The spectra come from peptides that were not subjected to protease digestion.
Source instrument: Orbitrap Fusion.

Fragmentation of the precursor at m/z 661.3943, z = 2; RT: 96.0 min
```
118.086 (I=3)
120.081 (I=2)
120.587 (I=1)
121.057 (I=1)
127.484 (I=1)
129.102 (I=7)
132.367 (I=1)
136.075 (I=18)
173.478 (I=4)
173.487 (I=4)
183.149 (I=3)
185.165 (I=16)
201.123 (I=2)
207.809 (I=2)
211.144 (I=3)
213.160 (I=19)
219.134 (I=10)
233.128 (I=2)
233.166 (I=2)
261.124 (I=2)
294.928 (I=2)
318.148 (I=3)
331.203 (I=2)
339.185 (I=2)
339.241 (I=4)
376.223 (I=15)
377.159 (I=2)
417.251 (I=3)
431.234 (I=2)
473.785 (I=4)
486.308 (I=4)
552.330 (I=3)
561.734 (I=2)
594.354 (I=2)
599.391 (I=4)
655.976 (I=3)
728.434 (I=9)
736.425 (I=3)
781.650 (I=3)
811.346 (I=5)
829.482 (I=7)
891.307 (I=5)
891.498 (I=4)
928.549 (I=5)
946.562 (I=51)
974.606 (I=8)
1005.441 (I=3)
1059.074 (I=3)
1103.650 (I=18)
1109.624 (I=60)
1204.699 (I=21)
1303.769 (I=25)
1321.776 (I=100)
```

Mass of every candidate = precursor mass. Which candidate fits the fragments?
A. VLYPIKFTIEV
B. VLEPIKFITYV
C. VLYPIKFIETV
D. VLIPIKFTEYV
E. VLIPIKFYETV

Choose C, VLYPIKFIETV.

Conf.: very strong, 99%
Fragment assignments:
118.086	y(1)
219.134	y(2)
736.425	y(6)
946.562	y(8)
473.785	y(8)++
1109.624	y(9)
213.160	b(2)
376.223	b(3)
974.606	b(8)
1103.650	b(9)
552.330	b(9)++
1204.699	b(10)
201.123	y(2)-H2O
928.549	y(8)-H2O
185.165	a(2)
1321.776	parent
183.149	int PI-CO
211.144	int PI
233.128	int YP-CO
261.124	int YP
339.241	int PIK
486.308	int PIKF
599.391	int PIKFI
728.434	int PIKFIE
120.081	imm F
136.075	imm Y